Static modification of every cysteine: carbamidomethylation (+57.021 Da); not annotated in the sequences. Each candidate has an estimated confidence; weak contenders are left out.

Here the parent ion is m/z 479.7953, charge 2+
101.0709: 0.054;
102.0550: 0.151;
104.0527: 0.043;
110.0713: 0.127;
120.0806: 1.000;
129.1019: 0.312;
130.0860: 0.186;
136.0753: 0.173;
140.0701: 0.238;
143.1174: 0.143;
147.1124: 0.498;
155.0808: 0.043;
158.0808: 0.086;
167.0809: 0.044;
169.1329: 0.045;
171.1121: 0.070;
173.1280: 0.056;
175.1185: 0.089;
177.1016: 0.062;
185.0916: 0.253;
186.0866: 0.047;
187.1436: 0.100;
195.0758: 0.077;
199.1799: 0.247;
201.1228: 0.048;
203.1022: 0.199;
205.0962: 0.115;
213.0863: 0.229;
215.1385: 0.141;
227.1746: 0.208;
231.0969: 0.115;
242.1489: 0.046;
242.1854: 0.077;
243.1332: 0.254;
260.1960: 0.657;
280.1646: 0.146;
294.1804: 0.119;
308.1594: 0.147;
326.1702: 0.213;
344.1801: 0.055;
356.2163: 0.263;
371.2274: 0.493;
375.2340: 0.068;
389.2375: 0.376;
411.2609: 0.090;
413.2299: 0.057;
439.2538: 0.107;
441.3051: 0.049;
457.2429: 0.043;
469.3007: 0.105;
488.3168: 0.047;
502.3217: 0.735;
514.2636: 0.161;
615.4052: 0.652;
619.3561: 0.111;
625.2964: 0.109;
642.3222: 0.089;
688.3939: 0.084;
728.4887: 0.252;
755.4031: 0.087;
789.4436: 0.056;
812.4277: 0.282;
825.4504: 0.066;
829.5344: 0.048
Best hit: ETLLIELK
Estimated confidence: high, 99%
Modifications: none; Monoisotopic mass: 957.5746 Da; Mass error: +1.5 ppm; Intensity explained: 59%; Bonds covered: 7 of 7; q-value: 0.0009; Neutral mass: 957.576 Da
Marked peaks: [(147.1124, "y1 +K"), (260.1960, "y2 +L"), (389.2375, "y3 +E"), (502.3217, "y4 +I"), (615.4052, "y5 +L"), (728.4887, "y6 +L"), (829.5344, "y7 +T"), (231.0969, "b2 +ET"), (344.1801, "b3 +L"), (129.1019, "y1-H2O"), (130.0860, "y1-NH3"), (242.1854, "y2-H2O"), (371.2274, "y3-H2O"), (213.0863, "b2-H2O"), (326.1702, "b3-H2O"), (439.2538, "b4-H2O"), (102.0550, "a1"), (203.1022, "a2"), (187.1436, "TL-CO internal"), (199.1799, "LL-CO internal"), (215.1385, "TL internal"), (227.1746, "LL internal"), (243.1332, "IE internal"), (356.2163, "LIE internal"), (441.3051, "TLLI internal"), (469.3007, "LLIE internal")]
Apparently also in the isolation window: FGLQGYFK, charge 2, m/z 480.25; its peaks: b2 205.0962, y2 294.1804, y3 457.2429, y4 514.2636, y5 642.3222, y6 755.4031, y7 812.4277

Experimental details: The biological source of the sample is Actinia fragacea. Sample details: material: nematocysts; extract: SDT buffer protein extract, trypsin digest. Protease used: trypsin. Mass spectrometer: Q Exactive HF.